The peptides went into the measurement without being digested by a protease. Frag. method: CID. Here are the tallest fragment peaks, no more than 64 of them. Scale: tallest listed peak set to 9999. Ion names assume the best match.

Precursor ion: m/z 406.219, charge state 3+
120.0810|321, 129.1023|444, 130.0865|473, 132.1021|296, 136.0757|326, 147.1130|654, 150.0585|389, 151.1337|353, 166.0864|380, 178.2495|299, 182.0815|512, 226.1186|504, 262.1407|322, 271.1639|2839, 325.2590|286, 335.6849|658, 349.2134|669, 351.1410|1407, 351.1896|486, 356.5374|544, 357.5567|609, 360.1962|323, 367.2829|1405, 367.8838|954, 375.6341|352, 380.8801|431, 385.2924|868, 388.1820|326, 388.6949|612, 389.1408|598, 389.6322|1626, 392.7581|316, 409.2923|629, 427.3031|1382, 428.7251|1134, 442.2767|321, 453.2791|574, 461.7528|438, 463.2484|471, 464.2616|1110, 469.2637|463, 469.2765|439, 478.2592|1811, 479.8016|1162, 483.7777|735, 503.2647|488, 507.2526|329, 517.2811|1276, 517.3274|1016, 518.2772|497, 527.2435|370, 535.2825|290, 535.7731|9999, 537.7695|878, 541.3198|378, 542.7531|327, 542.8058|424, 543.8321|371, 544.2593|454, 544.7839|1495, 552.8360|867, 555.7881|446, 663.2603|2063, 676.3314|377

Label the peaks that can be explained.
147.11 y1, 262.14 y2, 676.33 y5, 541.32 b4, 271.16 b4^2+, 335.68 b5^2+, 428.73 b6^2+, 478.26 b7^2+, 535.77 b8^2+, 129.10 y1-H2O, 130.09 y1-NH3

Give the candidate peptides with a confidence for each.
RRLDEWVDK
Est. probability: 99%

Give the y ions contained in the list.
y1, y2 and y5.

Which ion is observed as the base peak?
Peak m/z 535.7731 -> b8^2+: the first 8 residues (RRLDEWVD), charge 2+.

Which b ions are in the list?
b4, b5, b6, b7 and b8.